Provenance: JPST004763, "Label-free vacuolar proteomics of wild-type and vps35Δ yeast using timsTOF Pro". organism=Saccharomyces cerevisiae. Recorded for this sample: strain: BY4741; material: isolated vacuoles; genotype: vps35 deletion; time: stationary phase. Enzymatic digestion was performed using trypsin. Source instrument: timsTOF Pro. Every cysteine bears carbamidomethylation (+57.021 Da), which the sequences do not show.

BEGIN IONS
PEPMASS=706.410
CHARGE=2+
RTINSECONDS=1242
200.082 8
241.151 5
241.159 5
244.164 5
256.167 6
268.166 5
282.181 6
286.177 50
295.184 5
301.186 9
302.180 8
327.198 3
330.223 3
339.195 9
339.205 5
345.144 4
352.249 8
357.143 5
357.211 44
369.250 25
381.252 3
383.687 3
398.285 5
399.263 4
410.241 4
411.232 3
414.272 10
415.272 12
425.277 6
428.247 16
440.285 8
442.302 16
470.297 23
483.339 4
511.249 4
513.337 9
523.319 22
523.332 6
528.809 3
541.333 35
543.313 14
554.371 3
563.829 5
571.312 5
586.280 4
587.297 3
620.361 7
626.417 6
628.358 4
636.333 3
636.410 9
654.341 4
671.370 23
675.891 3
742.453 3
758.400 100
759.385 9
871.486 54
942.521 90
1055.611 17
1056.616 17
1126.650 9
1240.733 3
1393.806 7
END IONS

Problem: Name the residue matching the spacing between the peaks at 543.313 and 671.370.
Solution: Subtraction gives 128.057, which matches the residue mass of glutamine (Q) (128.059).

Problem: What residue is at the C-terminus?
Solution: The residue is lysine (K).

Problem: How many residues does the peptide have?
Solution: Residues: 14.

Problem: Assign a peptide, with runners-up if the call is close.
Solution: TALALAISQELGPK (prob. 0.99)

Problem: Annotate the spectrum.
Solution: y2 244.164, y3 301.186, y4 414.272, y5 543.313, y6 671.370, y7 758.400, y8 871.486, y9 942.521, y10 1055.611, y11 1126.650, y11²⁺ 563.829, y12²⁺ 620.361, b3 286.177, b4 357.211, b5 470.297, b6 541.333, y6-NH3 654.341, b3-H2O 268.166, b4-H2O 339.205, b6-H2O 523.319, b7-H2O 636.410, a5 442.302, a6 513.337, int. ALA 256.167, int. ALAL 369.250, y10+i 1056.616